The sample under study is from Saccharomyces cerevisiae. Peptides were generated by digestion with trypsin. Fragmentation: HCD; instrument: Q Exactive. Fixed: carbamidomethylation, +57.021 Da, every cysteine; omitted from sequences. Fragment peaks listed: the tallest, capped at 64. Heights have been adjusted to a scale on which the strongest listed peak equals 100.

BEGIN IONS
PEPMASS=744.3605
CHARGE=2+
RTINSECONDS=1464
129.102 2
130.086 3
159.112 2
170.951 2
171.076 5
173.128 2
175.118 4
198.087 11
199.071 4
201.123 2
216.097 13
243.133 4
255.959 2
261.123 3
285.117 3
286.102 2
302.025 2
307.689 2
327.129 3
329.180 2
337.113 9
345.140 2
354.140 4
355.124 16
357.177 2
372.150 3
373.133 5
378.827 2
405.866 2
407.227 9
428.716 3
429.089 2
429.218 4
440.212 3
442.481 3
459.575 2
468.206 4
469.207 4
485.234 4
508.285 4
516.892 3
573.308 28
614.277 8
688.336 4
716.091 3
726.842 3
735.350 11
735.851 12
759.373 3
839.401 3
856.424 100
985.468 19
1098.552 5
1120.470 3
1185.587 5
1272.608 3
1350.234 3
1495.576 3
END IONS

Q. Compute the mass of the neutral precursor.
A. Subtract 1.00728 from the m/z and multiply the result by 2: 1486.706 Da.

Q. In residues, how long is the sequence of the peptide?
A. It contains 14 residues.

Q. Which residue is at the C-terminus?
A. It is arginine (R).

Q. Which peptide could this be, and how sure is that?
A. QSSSLEPADGQNVR (prob. 99%)

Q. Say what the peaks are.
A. 173.13 is SL-CO internal, 175.12 is y1, 198.09 is b2-H2O, 199.07 is b2-NH3, 201.12 is SL internal, 216.10 is b2, 243.13 is LE internal, 285.12 is b3-H2O, 286.10 is b3-NH3, 372.15 is b4-H2O, 373.13 is b4-NH3, 428.72 is y8^2, 485.23 is b5-H2O, 573.31 is y5, 614.28 is b6-H2O, 688.34 is y6, 735.35 is p-H2O^2, 735.85 is p-H2O^2+i, 759.37 is y7, 839.40 is y8-NH3, 856.42 is y8, 985.47 is y9, 1098.55 is y10, 1185.59 is y11, 1272.61 is y12